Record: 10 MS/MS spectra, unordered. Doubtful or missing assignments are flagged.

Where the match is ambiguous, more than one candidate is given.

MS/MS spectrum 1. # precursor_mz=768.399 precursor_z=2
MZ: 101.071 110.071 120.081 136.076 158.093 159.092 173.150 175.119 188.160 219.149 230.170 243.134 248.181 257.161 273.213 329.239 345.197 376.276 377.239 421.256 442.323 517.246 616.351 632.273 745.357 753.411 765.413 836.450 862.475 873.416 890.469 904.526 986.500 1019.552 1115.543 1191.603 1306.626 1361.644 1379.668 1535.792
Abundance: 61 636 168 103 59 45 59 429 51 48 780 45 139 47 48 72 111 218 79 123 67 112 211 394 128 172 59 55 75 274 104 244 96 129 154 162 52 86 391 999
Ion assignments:
101.071  immonium Q
120.081  immonium F
158.093  y1-17
175.119  y1
230.170  intact tag
257.161  y2-17
345.197  b1
421.256  y3
517.246  b3
632.273  b4
745.357  b5
873.416  b6
904.526  y7
986.500  b7
1019.552  y8
1115.543  b8
1191.603  y10
1535.792  parent
Matches:
#1 (+229.16)-DGDDIQLEFVR	very strong, 99%

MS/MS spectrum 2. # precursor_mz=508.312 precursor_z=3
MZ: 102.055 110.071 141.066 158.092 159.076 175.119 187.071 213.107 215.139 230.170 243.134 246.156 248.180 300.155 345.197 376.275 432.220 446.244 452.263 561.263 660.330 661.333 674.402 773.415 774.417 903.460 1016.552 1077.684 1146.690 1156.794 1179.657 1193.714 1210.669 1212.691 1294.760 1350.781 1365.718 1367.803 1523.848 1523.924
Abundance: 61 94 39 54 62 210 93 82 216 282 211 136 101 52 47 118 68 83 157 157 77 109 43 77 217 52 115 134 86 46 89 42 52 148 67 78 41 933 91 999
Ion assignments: no ion series assigned
Matches: no peptide assigned

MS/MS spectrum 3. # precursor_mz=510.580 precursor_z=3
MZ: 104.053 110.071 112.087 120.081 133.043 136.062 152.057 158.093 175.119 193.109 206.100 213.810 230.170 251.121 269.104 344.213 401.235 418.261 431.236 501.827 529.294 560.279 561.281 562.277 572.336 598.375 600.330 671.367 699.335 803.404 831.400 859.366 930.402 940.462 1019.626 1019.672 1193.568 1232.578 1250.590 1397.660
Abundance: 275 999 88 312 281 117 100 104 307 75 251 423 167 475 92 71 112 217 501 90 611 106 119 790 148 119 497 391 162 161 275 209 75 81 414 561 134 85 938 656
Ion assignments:
104.053  immonium M
110.071  immonium H
112.087  immonium R-17
133.043  immonium C(cam)
158.093  y1-17
175.119  y1
230.170  intact tag
344.213  b1
401.235  b2
431.236  y4
529.294  b3
562.277  y5
572.336  a4
600.330  b4
671.367  b5
699.335  y6
803.404  a6
831.400  b6
859.366  y7
930.402  y8
Matches:
#1 (+229.16)-NGQAAC(+57.02)HMAQGR	very strong, 99%

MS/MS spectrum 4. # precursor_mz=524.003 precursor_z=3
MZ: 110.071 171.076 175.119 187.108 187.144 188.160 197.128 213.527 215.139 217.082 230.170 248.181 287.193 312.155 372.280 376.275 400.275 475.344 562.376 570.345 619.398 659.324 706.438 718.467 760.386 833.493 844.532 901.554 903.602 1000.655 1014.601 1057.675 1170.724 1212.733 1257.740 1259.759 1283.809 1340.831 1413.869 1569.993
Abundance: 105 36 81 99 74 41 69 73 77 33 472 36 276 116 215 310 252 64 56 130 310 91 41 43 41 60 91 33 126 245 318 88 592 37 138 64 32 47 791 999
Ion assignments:
230.170  intact tag
287.193  b1
372.280  a2
376.275  y1
400.275  b2
570.345  b4
903.602  y4
1000.655  y5
1057.675  y6
1170.724  y7
1283.809  y8
1569.993  parent
Matches:
#1 (+229.16)-GLP(+15.99)GPP(+15.99)GK(+229.16)K(+229.16)	moderate, 75%

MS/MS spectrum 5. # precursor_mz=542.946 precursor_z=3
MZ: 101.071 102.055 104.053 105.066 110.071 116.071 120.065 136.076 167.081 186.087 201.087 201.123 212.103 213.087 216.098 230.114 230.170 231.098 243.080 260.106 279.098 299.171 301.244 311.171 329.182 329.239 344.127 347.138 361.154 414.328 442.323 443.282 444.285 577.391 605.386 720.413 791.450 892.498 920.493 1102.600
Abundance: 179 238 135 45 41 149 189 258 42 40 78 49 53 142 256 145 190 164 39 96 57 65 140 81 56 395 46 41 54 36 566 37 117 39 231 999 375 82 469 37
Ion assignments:
101.071  immonium Q
102.055  y1-18
104.053  immonium M
120.065  y1
136.076  immonium Y
201.087  internal AE
201.123  internal LS
216.098  internal SQ
230.114  y2-18
230.170  intact tag
231.098  y2-17
260.106  internal QM
279.098  internal YD
301.244  a1
311.171  internal LSQ-18
329.182  internal LSQ
329.239  b1
347.138  internal SQM
361.154  y3-18
414.328  a2
442.323  b2
577.391  a3
605.386  b3
720.413  b4
791.450  b5
892.498  a6
920.493  b6
1102.600  b8-18
Matches:
#1 (+229.16)-VLYDAELSQMQT	very strong, 99%

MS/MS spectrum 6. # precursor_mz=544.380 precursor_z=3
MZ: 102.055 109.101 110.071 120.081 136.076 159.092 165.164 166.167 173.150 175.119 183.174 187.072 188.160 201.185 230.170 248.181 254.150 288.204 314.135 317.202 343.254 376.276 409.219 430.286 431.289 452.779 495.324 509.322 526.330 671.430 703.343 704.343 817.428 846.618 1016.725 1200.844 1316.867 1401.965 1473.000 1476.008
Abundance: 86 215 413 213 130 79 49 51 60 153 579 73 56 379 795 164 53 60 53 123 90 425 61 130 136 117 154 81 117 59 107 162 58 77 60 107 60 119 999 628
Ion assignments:
230.170  intact tag
317.202  b1
376.276  y1
430.286  b2
671.430  b5
846.618  y3
1016.725  y5
1200.844  y7
Matches:
#1 (+229.16)-SLLAGLLK(+229.16)K(+229.16) picked at isotope +1	strong, 90%

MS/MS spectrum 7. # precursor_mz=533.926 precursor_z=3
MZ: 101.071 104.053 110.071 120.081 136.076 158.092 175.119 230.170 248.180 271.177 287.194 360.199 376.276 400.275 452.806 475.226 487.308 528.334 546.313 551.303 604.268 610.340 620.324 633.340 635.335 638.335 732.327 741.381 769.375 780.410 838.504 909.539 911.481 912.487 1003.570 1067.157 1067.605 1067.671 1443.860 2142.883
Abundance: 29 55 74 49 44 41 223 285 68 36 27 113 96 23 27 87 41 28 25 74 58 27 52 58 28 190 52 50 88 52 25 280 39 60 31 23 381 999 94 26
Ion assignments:
101.071  immonium Q
104.053  immonium M
136.076  immonium Y
158.092  y1-17
175.119  y1
230.170  intact tag
360.199  y3
475.226  y4
551.303  b3
604.268  y5
610.340  a4
620.324  b4-18
638.335  b4
732.327  y6
741.381  a5
769.375  b5
Matches:
#1 (+229.16)-TGYSMVQEN(+0.98)GQR	very strong, 99%

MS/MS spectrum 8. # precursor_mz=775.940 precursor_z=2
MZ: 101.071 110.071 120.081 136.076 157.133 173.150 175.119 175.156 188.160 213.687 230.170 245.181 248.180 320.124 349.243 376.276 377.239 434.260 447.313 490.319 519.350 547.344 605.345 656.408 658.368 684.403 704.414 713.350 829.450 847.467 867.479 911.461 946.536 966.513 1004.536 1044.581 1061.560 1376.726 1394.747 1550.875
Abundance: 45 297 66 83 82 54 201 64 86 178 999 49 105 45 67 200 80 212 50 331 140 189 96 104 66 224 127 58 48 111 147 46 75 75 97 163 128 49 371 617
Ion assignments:
110.071  immonium H
120.081  immonium F
136.076  immonium Y
230.170  intact tag
349.243  a1
376.276  y1
377.239  b1
434.260  b2
490.319  y2
519.350  a3
547.344  b3
605.345  y3
656.408  a4
684.403  b4
704.414  y4
829.450  b5-18
847.467  b5
867.479  y5
946.536  b6
1004.536  y6
1061.560  b7
1550.875  parent
Matches:
#1 (+229.16)-FGLHYVDNK(+229.16)	very strong, 99%

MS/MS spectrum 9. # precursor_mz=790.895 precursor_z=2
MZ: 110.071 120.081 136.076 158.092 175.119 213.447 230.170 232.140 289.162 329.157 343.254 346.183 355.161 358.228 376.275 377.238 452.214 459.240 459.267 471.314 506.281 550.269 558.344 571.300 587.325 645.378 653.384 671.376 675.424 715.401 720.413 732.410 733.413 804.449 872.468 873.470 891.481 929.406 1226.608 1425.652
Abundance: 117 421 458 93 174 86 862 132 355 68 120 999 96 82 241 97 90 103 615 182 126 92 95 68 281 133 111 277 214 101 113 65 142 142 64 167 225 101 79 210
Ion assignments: no ion series assigned
Matches: unidentified

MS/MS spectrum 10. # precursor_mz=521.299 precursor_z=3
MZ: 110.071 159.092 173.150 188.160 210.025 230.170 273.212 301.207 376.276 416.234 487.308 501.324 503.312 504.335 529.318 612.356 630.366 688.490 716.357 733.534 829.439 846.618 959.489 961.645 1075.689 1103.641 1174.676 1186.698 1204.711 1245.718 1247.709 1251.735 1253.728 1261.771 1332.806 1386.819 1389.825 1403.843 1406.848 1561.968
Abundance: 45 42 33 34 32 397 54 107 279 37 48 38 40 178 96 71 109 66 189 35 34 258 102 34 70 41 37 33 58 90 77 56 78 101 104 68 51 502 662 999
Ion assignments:
230.170  intact tag
376.276  y1
416.234  b2
487.308  y2-17
501.324  a3
504.335  y2
529.318  b3
612.356  b4-18
630.366  b4
959.489  b7
Matches:
#1 (+229.16)-EGLTVDDVQK(+229.16)	very strong, 99%

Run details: Source species: Homo sapiens. enzyme=trypsin. For these measurements the instrument was Q Exactive HF-X. The software merged each recognised isotope cluster into one peak at charge 1.